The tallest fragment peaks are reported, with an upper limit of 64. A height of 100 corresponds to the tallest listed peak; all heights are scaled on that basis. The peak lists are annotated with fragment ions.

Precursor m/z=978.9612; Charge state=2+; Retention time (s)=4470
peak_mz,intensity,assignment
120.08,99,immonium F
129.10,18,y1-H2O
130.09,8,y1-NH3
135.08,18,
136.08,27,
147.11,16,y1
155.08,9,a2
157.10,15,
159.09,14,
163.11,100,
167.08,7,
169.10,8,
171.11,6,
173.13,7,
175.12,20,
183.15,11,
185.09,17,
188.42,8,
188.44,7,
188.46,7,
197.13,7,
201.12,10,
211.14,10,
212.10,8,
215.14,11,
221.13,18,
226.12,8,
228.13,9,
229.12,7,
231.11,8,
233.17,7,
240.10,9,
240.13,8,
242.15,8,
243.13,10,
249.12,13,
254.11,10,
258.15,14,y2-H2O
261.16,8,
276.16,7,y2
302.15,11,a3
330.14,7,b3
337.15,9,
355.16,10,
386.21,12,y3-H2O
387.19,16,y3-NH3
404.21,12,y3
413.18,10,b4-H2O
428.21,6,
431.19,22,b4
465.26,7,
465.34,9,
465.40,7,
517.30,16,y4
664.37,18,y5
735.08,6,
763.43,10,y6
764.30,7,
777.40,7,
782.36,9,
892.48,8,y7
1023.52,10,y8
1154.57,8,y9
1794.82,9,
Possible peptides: {"[Gln->pyro-Glu]-QAFTPSSTMMEVFLQEK": "high, 99%"}
PTMs: cyclisation to pyroglutamate on the N-terminus
Calculated monoisotopic mass: 1955.9009 Da
Precursor error: +3.6 ppm
Matched intensity: 39%
Bond coverage: 11 of 16
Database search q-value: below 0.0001
Source protein: Ubiquitin-associated protein 2-like (UBAP2L, Q14157)
Residues: 422-438
Species: Homo sapiens
Observed mass: 1955.908 Da
Residues whose order the peaks leave open: Q1-F3, P5-T8

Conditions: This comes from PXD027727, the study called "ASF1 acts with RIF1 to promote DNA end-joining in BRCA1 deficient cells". organism=Homo sapiens. enzyme=trypsin. Fragment spectra were generated by HCD and measured on Q Exactive HF.